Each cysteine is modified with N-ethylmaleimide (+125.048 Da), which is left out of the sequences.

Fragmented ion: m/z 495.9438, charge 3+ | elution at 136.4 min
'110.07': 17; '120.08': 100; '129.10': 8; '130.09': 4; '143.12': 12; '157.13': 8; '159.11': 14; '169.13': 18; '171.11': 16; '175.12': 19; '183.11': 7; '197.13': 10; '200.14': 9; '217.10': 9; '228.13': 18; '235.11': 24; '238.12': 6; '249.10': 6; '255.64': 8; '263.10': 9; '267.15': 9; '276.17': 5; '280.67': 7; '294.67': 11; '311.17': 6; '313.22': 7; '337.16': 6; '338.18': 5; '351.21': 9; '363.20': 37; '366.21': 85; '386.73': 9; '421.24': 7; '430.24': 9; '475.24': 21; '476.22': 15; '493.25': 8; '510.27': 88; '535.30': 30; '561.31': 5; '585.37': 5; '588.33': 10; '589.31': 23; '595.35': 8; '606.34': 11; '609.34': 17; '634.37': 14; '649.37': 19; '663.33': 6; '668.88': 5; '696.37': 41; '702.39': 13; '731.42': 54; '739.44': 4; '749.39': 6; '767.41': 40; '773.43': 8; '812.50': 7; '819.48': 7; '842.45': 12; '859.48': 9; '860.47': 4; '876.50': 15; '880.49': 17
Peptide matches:
1) QVQHILASVFSTR (prob. 99%)
Elemental formula: C66H108N20O19 | Calculated monoisotopic mass: 1484.8100 Da | Precursor error: -0.3 ppm | Intensity explained: 59% | Bond coverage: 10 of 12 | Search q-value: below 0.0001 | Source protein: Protein transport protein Sec31A (Sec31, A0A0B4LEZ1) | Protein's organism: Drosophila melanogaster
Ions assigned:
120.08: imm F
510.27: y4
696.37: y6
767.41: y7
363.20: y3
235.11: FS internal
589.31: b5-NH3
475.24: b4-H2O
175.12: y1
228.13: b2
110.07: imm H
609.34: y5
880.49: y8
476.22: b4-NH3
702.39: b6-NH3
294.67: b5-H2O^2
606.34: b5
588.33: b5-H2O
430.24: b8-H2O^2
217.10: FS-H2O internal
386.73: b7-H2O^2
351.21: b6-H2O^2
200.14: a2
859.48: b8-H2O
255.64: y4^2
493.25: b4
773.43: b7-NH3
238.12: b4-H2O^2
749.39: y7-H2O
338.18: b3-H2O
276.17: y2
860.47: b8-NH3

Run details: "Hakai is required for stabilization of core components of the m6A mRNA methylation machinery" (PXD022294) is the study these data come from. Sample: Drosophila melanogaster. Conditions of this sample: strain: S2R+; material: cells; genotype: control knockdown (lacZ dsRNA). Protease for the digest: trypsin. The mass spectrometer used was Q Exactive Plus, with HCD as the fragmentation method.